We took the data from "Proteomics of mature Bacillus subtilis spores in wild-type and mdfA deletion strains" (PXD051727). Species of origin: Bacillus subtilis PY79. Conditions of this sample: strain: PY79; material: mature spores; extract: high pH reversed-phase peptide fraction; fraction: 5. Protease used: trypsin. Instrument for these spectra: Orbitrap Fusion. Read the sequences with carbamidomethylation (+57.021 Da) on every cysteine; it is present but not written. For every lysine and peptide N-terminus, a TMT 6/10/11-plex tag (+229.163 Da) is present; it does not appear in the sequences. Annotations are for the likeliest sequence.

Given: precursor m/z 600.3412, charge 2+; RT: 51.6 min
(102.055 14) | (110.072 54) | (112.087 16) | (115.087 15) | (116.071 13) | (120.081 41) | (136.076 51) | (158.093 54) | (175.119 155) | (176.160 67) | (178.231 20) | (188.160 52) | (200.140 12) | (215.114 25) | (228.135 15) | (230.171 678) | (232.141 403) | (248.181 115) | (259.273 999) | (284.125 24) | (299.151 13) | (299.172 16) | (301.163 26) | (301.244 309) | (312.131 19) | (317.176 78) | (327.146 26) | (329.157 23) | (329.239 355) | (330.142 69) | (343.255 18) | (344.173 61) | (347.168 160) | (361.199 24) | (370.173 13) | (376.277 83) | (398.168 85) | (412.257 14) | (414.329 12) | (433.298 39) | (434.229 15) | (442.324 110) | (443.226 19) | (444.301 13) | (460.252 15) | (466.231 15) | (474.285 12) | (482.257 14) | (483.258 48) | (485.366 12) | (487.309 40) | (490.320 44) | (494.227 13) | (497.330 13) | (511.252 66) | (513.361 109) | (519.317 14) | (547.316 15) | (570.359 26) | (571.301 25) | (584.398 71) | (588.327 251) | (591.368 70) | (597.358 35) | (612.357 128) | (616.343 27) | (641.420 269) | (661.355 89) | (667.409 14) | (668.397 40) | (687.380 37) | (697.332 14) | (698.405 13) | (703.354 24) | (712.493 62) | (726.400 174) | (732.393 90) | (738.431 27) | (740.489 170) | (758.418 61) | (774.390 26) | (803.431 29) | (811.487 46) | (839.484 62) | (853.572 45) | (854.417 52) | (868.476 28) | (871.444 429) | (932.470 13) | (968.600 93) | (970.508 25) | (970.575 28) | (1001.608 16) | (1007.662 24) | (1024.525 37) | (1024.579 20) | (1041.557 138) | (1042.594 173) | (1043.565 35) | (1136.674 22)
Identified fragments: 175.119 is y1 +R, 361.199 is y2 +W, 474.285 is y3 +I, 588.327 is y4 +N, 703.354 is y5 +D, 774.390 is y6 +A, 871.444 is y7 +P, 329.239 is b1 +V, 497.330 is b3 +PA, 612.357 is b4 +D, 726.400 is b5 +N, 839.484 is b6 +I, 158.093 is y1-NH3, 344.173 is y2-NH3, 571.301 is y4-NH3, 854.417 is y7-NH3, 301.244 is a1, 698.405 is a5, 811.487 is a6, 284.125 is internal-PAD, 398.168 is internal-PADN, 511.252 is internal-PADNI, 697.332 is internal-PADNIW, 112.087 is R-NH3 immonium, 230.171 is tag ion
Match: VPADNIWR
Probability: 99%
Mass error: +1.4 ppm
Cleavages seen: 7 of 7
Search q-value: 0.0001
Protein match: L-threonine 3-dehydrogenase (tdh, O31776)
Organism: Bacillus subtilis
Precursor neutral mass: 1198.668 Da
Residues the ladder does not order: none
Probable co-eluting peptide: VLAAGVIDGR, charge 2, m/z 600.37; its peaks: 232.141 is y2, 347.168 is y3, 442.324 is b2, 460.252 is y4, 513.361 is b3, 584.398 is b4, 616.343 is y6, 641.420 is b5, 687.380 is y7, 740.489 is b6, 758.418 is y8, 853.572 is b7, 968.600 is b8